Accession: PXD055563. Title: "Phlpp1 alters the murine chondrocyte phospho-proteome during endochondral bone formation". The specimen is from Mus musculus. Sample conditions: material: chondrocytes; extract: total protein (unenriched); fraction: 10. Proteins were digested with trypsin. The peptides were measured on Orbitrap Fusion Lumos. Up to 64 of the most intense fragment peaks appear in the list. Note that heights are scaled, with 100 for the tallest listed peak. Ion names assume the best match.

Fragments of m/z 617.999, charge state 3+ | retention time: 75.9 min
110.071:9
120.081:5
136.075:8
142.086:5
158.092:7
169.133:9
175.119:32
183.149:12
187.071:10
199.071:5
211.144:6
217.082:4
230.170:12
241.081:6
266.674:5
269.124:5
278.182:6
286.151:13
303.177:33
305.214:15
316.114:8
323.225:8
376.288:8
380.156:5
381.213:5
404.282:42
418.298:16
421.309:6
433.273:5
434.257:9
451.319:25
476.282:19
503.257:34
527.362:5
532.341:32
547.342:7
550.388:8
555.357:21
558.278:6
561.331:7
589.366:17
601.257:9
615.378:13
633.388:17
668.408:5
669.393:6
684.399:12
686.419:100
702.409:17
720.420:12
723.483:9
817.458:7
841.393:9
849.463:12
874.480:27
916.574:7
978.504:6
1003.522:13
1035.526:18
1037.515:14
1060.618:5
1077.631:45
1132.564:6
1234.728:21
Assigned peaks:
mz,ion
686.419,y(6)
404.282,b(1)
532.341,b(2)
175.119,y(1)
874.480,y(8)
476.282,y(4)
1035.526,b(7)
633.388,b(3)
702.409,b(4)-H2O
589.366,y(5)
305.214,whole tag
1003.522,y(9)
615.378,b(3)-H2O
849.463,b(5)
720.420,b(4)
183.149,int(PL-CO)
187.071,int(EG)
376.288,a(1)
316.114,int(EEG)
158.092,y(1)-NH3
817.458,y(7)
669.393,y(6)-NH3
1132.564,y(10)
211.144,int(PL)
558.278,y(10)-NH3²⁺
978.504,b(6)
668.408,y(6)-H2O
199.071,int(SE-H2O)
217.082,int(SE)
Rank 1: [+304.2071]-VQTSEEGMPLSTIR 99%
PTMs: a TMTpro tag on the N-terminus; Intensity explained: 54%; Backbone bonds with an ion: 11 of 13; Observed mass: 1850.975 Da